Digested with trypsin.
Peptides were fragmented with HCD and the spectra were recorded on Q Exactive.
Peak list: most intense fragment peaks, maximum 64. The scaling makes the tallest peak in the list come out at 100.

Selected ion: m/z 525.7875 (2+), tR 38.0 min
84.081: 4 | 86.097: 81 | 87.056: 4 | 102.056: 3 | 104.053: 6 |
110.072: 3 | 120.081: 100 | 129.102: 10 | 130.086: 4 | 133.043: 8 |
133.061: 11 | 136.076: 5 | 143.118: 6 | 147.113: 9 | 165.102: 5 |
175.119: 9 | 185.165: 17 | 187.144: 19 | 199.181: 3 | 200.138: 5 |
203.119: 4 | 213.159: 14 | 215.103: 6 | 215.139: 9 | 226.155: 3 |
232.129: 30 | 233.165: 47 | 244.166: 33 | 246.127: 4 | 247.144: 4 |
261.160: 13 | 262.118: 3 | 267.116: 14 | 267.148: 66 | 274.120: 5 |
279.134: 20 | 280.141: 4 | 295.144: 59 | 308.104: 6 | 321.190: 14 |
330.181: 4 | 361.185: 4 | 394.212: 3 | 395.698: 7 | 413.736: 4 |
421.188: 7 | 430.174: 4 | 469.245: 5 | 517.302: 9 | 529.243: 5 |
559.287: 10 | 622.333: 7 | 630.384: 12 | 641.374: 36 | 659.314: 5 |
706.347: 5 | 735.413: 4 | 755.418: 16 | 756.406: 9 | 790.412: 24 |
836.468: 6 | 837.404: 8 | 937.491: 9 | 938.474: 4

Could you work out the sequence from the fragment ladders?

The neutral mass calculated from the precursor m/z 525.7875 and charge 2+ is 1049.560 Da.

y series, C-terminal residue first, counted from water plus a proton (19.018):
y1 147.113: +128.095 = K
y2 244.166: +97.053 = P
y ion 517.302: +273.136 = an open gap
y ion 630.384: +113.082 = L/I
y ion 790.412: +160.028 = C(+57.02)
y ion 937.491: +147.079 = F
The last y ion falls 113.08 short of MH+, which corresponds to L/I

Start at 1.007 (a proton) and follow the b series from the N-terminus:
b2 261.160: +260.153 = a mass that would fit F + L/I
b3 421.188: +160.028 = C(+57.02)

The steps fix LFC(+57.02)L[273.136 Da]PK, where a mass stands for residues that they leave open. L stands for leucine or isoleucine, which have the same mass.

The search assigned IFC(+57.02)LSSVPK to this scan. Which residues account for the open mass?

- SSV: calculated 273.132, observed 273.136
Its calculated mass is 1049.558 Da, and the precursor gives 1049.560.

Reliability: confident
Marked peaks:
* 84.081 = imm. K-NH3
* 86.097 = imm. L/I
* 120.081 = imm. F
* 129.102 = y1-H2O
* 130.086 = y1-NH3
* 133.043 = imm. C(cam)
* 147.113 = y1
* 226.155 = y2-H2O
* 233.165 = a2
* 244.166 = y2
* 246.127 = int. C(+57.02)L-CO
* 261.160 = b2
* 274.120 = int. C(+57.02)L
* 308.104 = int. FC(+57.02)
* 421.188 = b3
* 469.245 = y8 2+
* 517.302 = y5
* 630.384 = y6
* 790.412 = y7
* 937.491 = y8